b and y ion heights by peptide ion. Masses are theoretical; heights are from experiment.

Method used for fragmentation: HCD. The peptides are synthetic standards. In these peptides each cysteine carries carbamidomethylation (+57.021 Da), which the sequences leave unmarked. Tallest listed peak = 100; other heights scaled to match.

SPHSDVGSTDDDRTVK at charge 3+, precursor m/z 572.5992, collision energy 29
697.823 | 100 <y13^2>; 309.682 | 90 <y5^2>; 766.353 | 83 <y14^2>; 367.196 | 75 <y6^2>; 147.113 | 48 <y1>; 733.384 | 47 <y6>; 848.411 | 46 <y7>; 596.794 | 37 <y11^2>
618.357 | 28 <y5>; 475.233 | 28 <y8^2>; 767.332 | 27 <b8>; 547.260 | 27 <y10^2>; 185.092 | 26 <b2>; 654.307 | 26 <y12^2>; 424.709 | 23 <y7^2>; 252.169 | 23 <y4^2>
949.458 | 21 <y8>; 322.151 | 20 <b3>; 680.300 | 20 <b7>; 785.342 | 14 <b15^2>; 1093.512 | 14 <y10>; 503.330 | 13 <y4>; 518.749 | 12 <y9^2>; 623.278 | 12 <b6>
1036.491 | 10 <y9>; 524.210 | 8 <b5>; 735.808 | 8 <b14^2>; 685.284 | 7 <b13^2>; 983.406 | 4 <b10>; 1098.433 | 3 <b11>; 246.181 | 3 <y2>; 384.170 | 3 <b8^2>
409.183 | 3 <b4>

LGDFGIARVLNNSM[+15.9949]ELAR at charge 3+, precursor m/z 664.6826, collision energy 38
286.140 | 100 <b3>; 175.119 | 76 <y1>; 171.113 | 66 <b2>; 359.240 | 37 <y3>; 780.420 | 26 <y14^2>; 488.283 | 23 <y4>; 939.978 | 19 <y17^2>; 853.954 | 15 <y15^2>
695.367 | 15 <y12^2>; 246.156 | 14 <y2>; 911.467 | 8 <y16^2>; 635.318 | 8 <y5>; 722.350 | 8 <y6>; 490.230 | 8 <b5>; 830.452 | 7 <b8>; 751.909 | 7 <y13^2>
950.436 | 7 <y8>; 929.520 | 6 <b9>; 1063.520 | 5 <y9>; 1156.647 | 4 <b11>; 433.208 | 4 <b4>; 1162.589 | 2 <y10>

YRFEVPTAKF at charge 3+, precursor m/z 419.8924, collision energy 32
596.283 | 100 <b4>; 563.319 | 19 <y5>; 294.181 | 18 <y2>; 282.163 | 17 <y5^2>; 320.172 | 14 <b2>; 466.266 | 13 <y4>; 695.351 | 11 <b5>; 166.086 | 10 <y1>
467.240 | 10 <b3>; 365.218 | 8 <y3>; 298.645 | 3 <b4^2>; 183.113 | 1 <y3^2>

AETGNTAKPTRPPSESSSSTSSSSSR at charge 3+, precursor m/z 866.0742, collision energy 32
912.422 | 100 <y18^2>; 976.469 | 29 <y19^2>; 1011.988 | 25 <y20^2>; 1062.512 | 16 <y21^2>; 1148.044 | 9 <y23^2>; 1198.568 | 9 <y24^2>; 201.087 | 8 <b2>; 735.321 | 8 <y15^2>
1469.635 | 5 <y15>; 1119.533 | 4 <y22^2>; 1059.455 | 4 <y11>; 863.896 | 3 <y17^2>; 885.391 | 3 <y9>; 574.247 | 3 <b6>; 645.284 | 2 <b7>; 856.416 | 2 <b17^2>
175.119 | 2 <y1>; 473.199 | 2 <b5>; 711.327 | 2 <y7>; 813.372 | 2 <y16^2>; 769.384 | 2 <b15^2>; 798.359 | 2 <y8>; 972.423 | 2 <y10>; 356.167 | 2 <y7^2>
773.379 | 2 <b8>; 1188.497 | 2 <y12>; 359.156 | 2 <b4>; 302.135 | 1 <b3>

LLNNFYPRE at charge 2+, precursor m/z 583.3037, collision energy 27
939.432 | 100 <y7>; 564.278 | 55 <y4>; 401.214 | 51 <y3>; 711.346 | 37 <y5>; 825.389 | 34 <y6>; 227.175 | 27 <b2>; 1052.516 | 11 <y8>; 341.218 | 8 <b3>
470.220 | 8 <y7^2>; 602.330 | 7 <b5>; 526.762 | 6 <y8^2>; 304.162 | 5 <y2>; 455.261 | 5 <b4>; 148.060 | 3 <y1>; 765.393 | 2 <b6>; 413.198 | 1 <y6^2>

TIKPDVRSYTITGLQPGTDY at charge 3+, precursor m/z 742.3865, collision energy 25
552.230 | 100 <y5>; 837.465 | 74 <b15^2>; 773.435 | 20 <b14^2>; 716.893 | 17 <b13^2>; 297.108 | 8 <y2>; 182.081 | 7 <y1>; 688.383 | 6 <b12^2>; 637.859 | 5 <b11^2>
581.317 | 4 <b10^2>; 965.026 | 4 <b18^2>; 680.289 | 3 <y6>; 1022.539 | 3 <b19^2>; 1274.710 | 2 <b11>; 398.156 | 2 <y3>; 914.502 | 2 <b17^2>; 810.483 | 2 <b7>
215.139 | 2 <b2>; 1060.579 | 1 <b9>; 1545.864 | 1 <b14>; 530.793 | 1 <b9^2>; 455.177 | 1 <y4>; 951.442 | 1 <y9>; 555.314 | 1 <b5>; 1161.626 | 1 <b10>
1432.779 | 1 <b13>; 1375.758 | 1 <b12>; 405.745 | 1 <b7^2>

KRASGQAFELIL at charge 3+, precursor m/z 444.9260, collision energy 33
132.102 | 100 <y1>; 488.254 | 58 <b9^2>; 975.501 | 27 <b9>; 544.796 | 22 <b10^2>; 423.733 | 21 <b8^2>; 699.390 | 15 <b7>; 245.186 | 15 <y2>; 350.198 | 12 <b7^2>
628.353 | 11 <b6>; 1088.585 | 8 <b10>; 846.458 | 6 <b8>; 314.680 | 3 <b6^2>; 601.338 | 3 <b11^2>; 285.203 | 2 <b2>; 443.272 | 2 <b4>

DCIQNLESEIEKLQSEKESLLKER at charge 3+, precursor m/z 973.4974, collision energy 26
276.065 | 100 <b2>; 1088.079 | 88 <y18^2>; 1201.642 | 68 <y20^2>; 1023.557 | 53 <y17^2>; 1265.672 | 45 <y21^2>; 389.149 | 40 <b3>; 1144.621 | 38 <y19^2>; 744.334 | 28 <b6>
631.250 | 17 <b5>; 517.208 | 16 <b4>; 175.119 | 13 <y1>; 915.520 | 12 <y15^2>; 609.838 | 11 <y10^2>; 980.042 | 10 <y16^2>; 858.978 | 10 <y14^2>; 874.499 | 10 <y7>
1322.214 | 8 <y22^2>; 794.457 | 7 <y13^2>; 730.409 | 7 <y12^2>; 501.801 | 6 <y8^2>; 1002.594 | 6 <y8>; 432.257 | 5 <y3>; 745.457 | 5 <y6>; 673.867 | 5 <y11^2>
545.341 | 4 <y4>; 1218.669 | 4 <y10>; 873.377 | 4 <b7>; 1087.518 | 4 <b18^2>

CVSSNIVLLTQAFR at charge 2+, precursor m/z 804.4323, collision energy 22
947.567 | 100 <y8>; 848.499 | 69 <y7>; 622.331 | 64 <y5>; 735.415 | 60 <y6>; 661.297 | 56 <b6>; 1348.758 | 53 <y12>; 260.106 | 46 <b2>; 760.366 | 28 <b7>
521.283 | 28 <y4>; 986.534 | 27 <b9>; 1060.651 | 21 <y9>; 175.119 | 19 <y1>; 873.450 | 17 <b8>; 393.224 | 17 <y3>; 322.187 | 16 <y2>; 1174.694 | 16 <y10>
347.138 | 12 <b3>; 548.213 | 12 <b5>; 1261.726 | 11 <y11>; 1087.582 | 9 <b10>; 1286.677 | 3 <b12>

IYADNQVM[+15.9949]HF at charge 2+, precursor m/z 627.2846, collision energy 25
977.415 | 100 <y8>; 277.155 | 41 <b2>; 906.377 | 36 <y7>; 570.743 | 30 <y9^2>; 1140.478 | 24 <y9>; 166.086 | 16 <y1>; 450.181 | 14 <y3>; 791.350 | 14 <y6>
549.249 | 14 <y4>; 303.145 | 10 <y2>; 348.192 | 8 <b3>; 577.262 | 7 <b5>; 463.219 | 6 <b4>; 489.211 | 5 <y8^2>

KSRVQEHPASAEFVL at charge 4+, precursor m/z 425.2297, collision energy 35
132.102 | 100 <y1>; 660.836 | 89 <b12^2>; 865.464 | 41 <b7>; 517.281 | 36 <b9^2>; 433.236 | 35 <b7^2>; 596.315 | 35 <b11^2>; 560.797 | 27 <b10^2>; 481.762 | 12 <b8^2>
734.371 | 7 <b13^2>; 728.405 | 6 <b6>; 231.170 | 6 <y2>; 374.200 | 3 <b10^3>; 507.281 | 3 <y4>; 471.304 | 3 <b4>; 440.893 | 2 <b12^3>; 364.706 | 2 <b6^2>

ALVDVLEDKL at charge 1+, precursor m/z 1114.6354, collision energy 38
399.224 | 100 <b4>; 185.128 | 86 <b2>; 284.197 | 26 <b3>; 260.197 | 18 <y2>; 498.292 | 15 <b5>; 375.224 | 14 <y3>; 504.266 | 8 <y4>; 617.350 | 5 <y5>
716.419 | 2 <y6>; 611.376 | 1 <b6>; 831.446 | 1 <y7>; 740.419 | 1 <b7>

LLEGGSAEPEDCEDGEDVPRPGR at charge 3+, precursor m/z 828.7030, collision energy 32
864.368 | 100 <y15^2>; 1064.945 | 42 <y20^2>; 227.175 | 42 <b2>; 1129.467 | 38 <y21^2>; 681.415 | 36 <y6>; 693.807 | 35 <y12^2>; 982.506 | 24 <y9>; 491.757 | 21 <y9^2>
329.193 | 16 <y3>; 964.408 | 14 <y17^2>; 751.320 | 13 <y13^2>; 928.889 | 12 <y16^2>; 1036.435 | 12 <y19^2>; 582.347 | 12 <y5>; 341.211 | 12 <y6^2>; 1007.924 | 9 <y18^2>
549.270 | 5 <y10^2>; 175.119 | 5 <y1>; 796.442 | 5 <y7>; 356.218 | 5 <b3>; 1186.009 | 4 <y22^2>; 1097.533 | 3 <y10>; 815.842 | 3 <y14^2>; 613.792 | 3 <y11^2>
1386.607 | 2 <y12>; 291.677 | 2 <y5^2>; 398.725 | 2 <y7^2>; 413.239 | 1 <b4>; 557.293 | 1 <b6>

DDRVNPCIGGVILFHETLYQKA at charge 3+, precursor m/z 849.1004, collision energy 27
1164.576 | 100 <b20^2>; 1019.015 | 64 <b18^2>; 1100.546 | 61 <b19^2>; 218.150 | 47 <y2>; 962.473 | 41 <b17^2>; 989.505 | 35 <y8>; 847.428 | 31 <b15^2>; 911.949 | 28 <b16^2>
592.280 | 26 <b11^2>; 705.364 | 24 <b13^2>; 1136.573 | 23 <y9>; 1296.636 | 23 <b12>; 1084.484 | 23 <b10>; 542.746 | 21 <b10^2>; 970.441 | 18 <b8>; 625.332 | 17 <y10^2>
648.822 | 17 <b12^2>; 495.256 | 16 <y8^2>